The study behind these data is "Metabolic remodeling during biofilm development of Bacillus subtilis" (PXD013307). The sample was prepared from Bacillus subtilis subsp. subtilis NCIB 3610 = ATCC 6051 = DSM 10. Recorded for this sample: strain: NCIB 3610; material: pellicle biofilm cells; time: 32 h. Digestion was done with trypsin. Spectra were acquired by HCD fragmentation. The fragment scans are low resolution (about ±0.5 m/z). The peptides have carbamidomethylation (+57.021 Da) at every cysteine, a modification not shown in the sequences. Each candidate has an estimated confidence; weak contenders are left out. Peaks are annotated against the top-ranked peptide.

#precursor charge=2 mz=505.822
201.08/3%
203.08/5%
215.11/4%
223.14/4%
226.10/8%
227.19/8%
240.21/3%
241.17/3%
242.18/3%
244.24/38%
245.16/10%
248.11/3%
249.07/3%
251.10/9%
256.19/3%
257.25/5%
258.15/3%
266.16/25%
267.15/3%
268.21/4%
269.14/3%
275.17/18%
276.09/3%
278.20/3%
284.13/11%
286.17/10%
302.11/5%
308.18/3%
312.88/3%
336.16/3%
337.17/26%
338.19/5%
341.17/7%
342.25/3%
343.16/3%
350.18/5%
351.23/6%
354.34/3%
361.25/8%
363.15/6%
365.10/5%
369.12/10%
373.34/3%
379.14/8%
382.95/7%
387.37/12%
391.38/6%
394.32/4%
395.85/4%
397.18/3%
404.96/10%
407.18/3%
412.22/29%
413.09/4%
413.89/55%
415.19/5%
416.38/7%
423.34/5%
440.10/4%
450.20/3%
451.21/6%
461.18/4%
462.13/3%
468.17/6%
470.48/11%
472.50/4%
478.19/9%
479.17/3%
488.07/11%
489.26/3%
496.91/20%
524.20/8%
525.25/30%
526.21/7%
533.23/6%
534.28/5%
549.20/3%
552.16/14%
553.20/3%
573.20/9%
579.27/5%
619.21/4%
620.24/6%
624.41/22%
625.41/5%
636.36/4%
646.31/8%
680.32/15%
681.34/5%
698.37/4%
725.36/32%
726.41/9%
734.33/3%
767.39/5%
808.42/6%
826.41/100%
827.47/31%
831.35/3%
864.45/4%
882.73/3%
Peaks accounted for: 275.17 (y2), 412.22 (y3), 525.25 (y4), 624.41 (y5), 725.36 (y6), 826.41 (y7), 413.89 (y7^2+), 470.48 (y8^2+), 286.17 (b3), 864.45 (b8), 808.42 (y7-H2O), 268.21 (b3-H2O), 369.12 (b4-H2O), 496.91 (precursor-H2O^2+), 413.09 (y3 M+1), 526.21 (y4 M+1), 625.41 (y5 M+1), 726.41 (y6 M+1), 827.47 (y7 M+1)
Call: AITTVLHKK
ID confidence: 0.99
Modified residues: none; Chemical formula: C46H83N13O12; Matched intensity: 45%; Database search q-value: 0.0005; Protein's organism: Bacillus subtilis; Specificity: one end was not made by the enzyme